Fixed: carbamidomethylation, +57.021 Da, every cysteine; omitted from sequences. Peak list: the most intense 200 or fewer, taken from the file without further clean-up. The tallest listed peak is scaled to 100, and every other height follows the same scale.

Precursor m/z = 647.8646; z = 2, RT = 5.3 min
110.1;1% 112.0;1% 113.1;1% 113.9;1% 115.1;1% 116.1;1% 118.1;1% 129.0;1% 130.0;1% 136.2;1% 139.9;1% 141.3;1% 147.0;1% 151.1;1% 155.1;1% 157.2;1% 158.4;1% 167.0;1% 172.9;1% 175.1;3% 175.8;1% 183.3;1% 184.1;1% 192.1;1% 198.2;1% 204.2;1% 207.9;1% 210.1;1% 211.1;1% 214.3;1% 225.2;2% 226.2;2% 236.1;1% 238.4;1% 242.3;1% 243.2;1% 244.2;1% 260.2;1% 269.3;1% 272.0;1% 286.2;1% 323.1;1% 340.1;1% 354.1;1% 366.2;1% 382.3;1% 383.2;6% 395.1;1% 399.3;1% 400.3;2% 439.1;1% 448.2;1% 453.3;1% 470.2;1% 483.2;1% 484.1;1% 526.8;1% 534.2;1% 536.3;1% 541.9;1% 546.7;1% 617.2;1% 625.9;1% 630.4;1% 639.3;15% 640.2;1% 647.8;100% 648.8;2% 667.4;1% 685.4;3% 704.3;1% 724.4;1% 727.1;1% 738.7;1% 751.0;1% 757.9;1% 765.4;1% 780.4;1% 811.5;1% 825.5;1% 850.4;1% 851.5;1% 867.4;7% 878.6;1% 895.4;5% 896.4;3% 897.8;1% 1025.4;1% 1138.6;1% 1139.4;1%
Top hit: RLEATGGPIPQR
How sure: 99%
Next best: none
Mods: none | Error: -0.5 ppm | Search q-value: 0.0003 | Order not shown by the fragments: R1-E3, P8-I9, P10-Q11
Labelled peaks: 157.2 y1-H2O, 175.1 y1, 286.2 y2-NH3, 399.3 b3, 400.3 y3, 453.3 b4-NH3, 685.4 b7, 724.4 y7, 825.5 y8, 895.4 b9

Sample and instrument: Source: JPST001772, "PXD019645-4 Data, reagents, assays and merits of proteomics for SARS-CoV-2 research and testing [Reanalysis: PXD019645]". Spectral libraries for DIA and PRM assays of viral proteins were also generated. Protease: trypsin. Measured on Orbitrap Fusion Lumos. MS2 resolution: low (0.5 m/z tolerance).